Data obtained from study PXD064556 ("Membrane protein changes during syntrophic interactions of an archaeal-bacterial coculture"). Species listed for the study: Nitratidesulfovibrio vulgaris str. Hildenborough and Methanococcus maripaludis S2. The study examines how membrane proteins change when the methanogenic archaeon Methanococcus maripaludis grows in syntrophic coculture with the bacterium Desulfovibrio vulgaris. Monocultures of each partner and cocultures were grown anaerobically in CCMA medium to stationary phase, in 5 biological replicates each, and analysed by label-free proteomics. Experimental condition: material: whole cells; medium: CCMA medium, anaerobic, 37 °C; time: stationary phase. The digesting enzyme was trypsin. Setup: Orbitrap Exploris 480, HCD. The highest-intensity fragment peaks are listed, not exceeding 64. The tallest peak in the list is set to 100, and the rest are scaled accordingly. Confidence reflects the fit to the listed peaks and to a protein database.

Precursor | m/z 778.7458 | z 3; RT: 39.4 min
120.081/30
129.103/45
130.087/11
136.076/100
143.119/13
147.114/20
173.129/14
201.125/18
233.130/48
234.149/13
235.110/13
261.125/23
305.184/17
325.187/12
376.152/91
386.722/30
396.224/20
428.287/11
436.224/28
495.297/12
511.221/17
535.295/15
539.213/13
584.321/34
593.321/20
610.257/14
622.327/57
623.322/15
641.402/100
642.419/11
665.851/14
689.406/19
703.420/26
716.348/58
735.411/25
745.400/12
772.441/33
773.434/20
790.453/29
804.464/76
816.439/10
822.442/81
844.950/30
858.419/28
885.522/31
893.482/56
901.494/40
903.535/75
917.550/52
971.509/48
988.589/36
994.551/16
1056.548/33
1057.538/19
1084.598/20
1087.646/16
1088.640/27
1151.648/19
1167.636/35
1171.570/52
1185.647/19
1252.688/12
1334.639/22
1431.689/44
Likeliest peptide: SLKVNFTIPYDYASISVMASK
Assignment confidence: confident, 99%
Chemical formula: C107H168N24O32S; Matched intensity: 58%; Bonds covered: 17 of 20; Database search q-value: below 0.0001; Source protein: Amino acid ABC transporter, periplasmic amino acid-binding protein (DVU_0675, Q72EA3); Neutral mass: 2333.216 Da; Residues the ladder does not order: S1-L2, K3-V4, N5-F6
Annotation:
120.081/30 <immonium F>
129.103/45 <y1-H2O>
130.087/11 <y1-NH3>
136.076/100 <immonium Y>
143.119/13 <unassigned>
147.114/20 <y1>
173.129/14 <a2>
201.125/18 <b2>
233.130/48 <PY-CO internal>
234.149/13 <y2>
235.110/13 <YA internal>
261.125/23 <PY internal>
305.184/17 <y3>
325.187/12 <unassigned>
376.152/91 <PYD internal>
386.722/30 <b7-H2O^2>
396.224/20 <unassigned>
428.287/11 <b4>
436.224/28 <y4>
495.297/12 <unassigned>
511.221/17 <unassigned>
535.295/15 <y5>
539.213/13 <PYDY internal>
584.321/34 <unassigned>
593.321/20 <unassigned>
610.257/14 <PYDYA internal>
622.327/57 <y6>
623.322/15 <unassigned>
641.402/100 <unassigned>
642.419/11 <unassigned>
665.851/14 <unassigned>
689.406/19 <b6>
703.420/26 <unassigned>
716.348/58 <y13^2>
735.411/25 <y7>
745.400/12 <unassigned>
772.441/33 <b7-H2O>
773.434/20 <unassigned>
790.453/29 <b7>
804.464/76 <unassigned>
816.439/10 <unassigned>
822.442/81 <y8>
844.950/30 <unassigned>
858.419/28 <unassigned>
885.522/31 <b8-H2O>
893.482/56 <y9>
901.494/40 <unassigned>
903.535/75 <b8>
917.550/52 <unassigned>
971.509/48 <unassigned>
988.589/36 <unassigned>
994.551/16 <unassigned>
1056.548/33 <y10>
1057.538/19 <unassigned>
1084.598/20 <unassigned>
1087.646/16 <unassigned>
1088.640/27 <unassigned>
1151.648/19 <unassigned>
1167.636/35 <unassigned>
1171.570/52 <y11>
1185.647/19 <unassigned>
1252.688/12 <unassigned>
1334.639/22 <y12>
1431.689/44 <y13>